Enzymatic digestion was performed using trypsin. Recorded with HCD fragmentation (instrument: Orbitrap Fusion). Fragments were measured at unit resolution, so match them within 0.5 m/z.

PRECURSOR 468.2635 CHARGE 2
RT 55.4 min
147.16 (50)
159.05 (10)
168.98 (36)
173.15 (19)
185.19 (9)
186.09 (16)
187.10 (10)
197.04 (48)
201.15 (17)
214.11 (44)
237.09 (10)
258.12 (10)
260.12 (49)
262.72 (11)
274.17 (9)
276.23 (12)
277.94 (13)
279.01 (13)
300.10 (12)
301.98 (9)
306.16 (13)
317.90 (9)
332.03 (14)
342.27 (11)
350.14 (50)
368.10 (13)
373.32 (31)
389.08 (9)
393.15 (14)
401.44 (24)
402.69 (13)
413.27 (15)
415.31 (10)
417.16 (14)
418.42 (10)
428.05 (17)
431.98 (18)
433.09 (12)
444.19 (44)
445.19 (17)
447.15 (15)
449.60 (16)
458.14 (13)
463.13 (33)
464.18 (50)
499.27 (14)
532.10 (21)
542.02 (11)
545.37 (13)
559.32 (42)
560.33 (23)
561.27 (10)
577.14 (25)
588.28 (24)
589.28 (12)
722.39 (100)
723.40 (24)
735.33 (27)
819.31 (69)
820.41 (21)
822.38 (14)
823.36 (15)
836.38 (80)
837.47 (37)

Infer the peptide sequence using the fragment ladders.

Precursor m/z = 468.2635, charge = 2+, neutral mass = 934.512 Da.

Reading the y ions from the C-terminus, with water plus a proton (19.018) as the start:
y1 147.16: +128.14 = K/Q
y2 260.12: +112.96 = L/I
y3 373.32: +113.20 = L/I
y4 444.19: +70.87 = A
y5 559.32: +115.13 = D
y6 722.39: +163.07 = Y
y7 836.38: +113.99 = N
Subtract the last y ion from the whole peptide (MH+): 99.14 = V

The assignment is VNYDALIK, and calculation gives its mass as 934.512 Da. The ladders do not distinguish L from I or K from Q.

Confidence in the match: confident
Peak labels: 722.39 is y6; 836.38 is y7; 147.16 is y1; 260.12 is y2; 197.04 is b2-NH3; 444.19 is y4; 214.11 is b2; 559.32 is y5; 837.47 is y7 M+1; 373.32 is y3; 723.40 is y6 M+1; 445.19 is y4 M+1; 186.09 is a2